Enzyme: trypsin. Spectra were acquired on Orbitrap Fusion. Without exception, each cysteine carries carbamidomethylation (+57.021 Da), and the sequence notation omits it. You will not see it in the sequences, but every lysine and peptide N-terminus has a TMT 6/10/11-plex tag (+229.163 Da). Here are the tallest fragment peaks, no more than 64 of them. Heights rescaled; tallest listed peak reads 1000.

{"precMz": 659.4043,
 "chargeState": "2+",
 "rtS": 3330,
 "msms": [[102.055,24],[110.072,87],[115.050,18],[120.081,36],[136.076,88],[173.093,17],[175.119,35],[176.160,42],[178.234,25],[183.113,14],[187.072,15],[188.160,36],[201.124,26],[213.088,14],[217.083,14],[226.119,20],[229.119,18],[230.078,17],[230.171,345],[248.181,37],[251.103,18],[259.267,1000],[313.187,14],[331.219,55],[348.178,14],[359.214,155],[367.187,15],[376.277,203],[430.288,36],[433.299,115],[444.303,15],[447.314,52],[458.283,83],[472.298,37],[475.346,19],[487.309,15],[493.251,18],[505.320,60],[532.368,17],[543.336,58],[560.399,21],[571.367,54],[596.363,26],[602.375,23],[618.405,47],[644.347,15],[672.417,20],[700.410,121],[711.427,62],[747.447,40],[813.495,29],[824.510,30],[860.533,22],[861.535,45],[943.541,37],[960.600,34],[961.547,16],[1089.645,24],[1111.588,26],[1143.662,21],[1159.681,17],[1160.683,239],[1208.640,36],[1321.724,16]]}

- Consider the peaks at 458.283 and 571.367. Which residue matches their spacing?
  The gap equals 113.084 and corresponds to leucine or isoleucine (L/I), which has a residue mass of 113.084.

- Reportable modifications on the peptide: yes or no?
  Modifications to report: none.

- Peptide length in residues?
  Residues: 7.

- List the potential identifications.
  EVLEIEK
Confidence in the match: very high, 99%

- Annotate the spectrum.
  intact tag (230.17), y1 (376.28), b1 (359.21), b4 (700.41), b2 (458.28), y2 (505.32), a1 (331.22), b3 (571.37), y3 (618.41), y4 (747.45), a2 (430.29), b5 (813.50), imm. E (102.06), y5 (860.53), a4 (672.42), y2-H2O (487.31)

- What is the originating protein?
  Lon protease 1 (lon1, P37945), residues 203 to 209.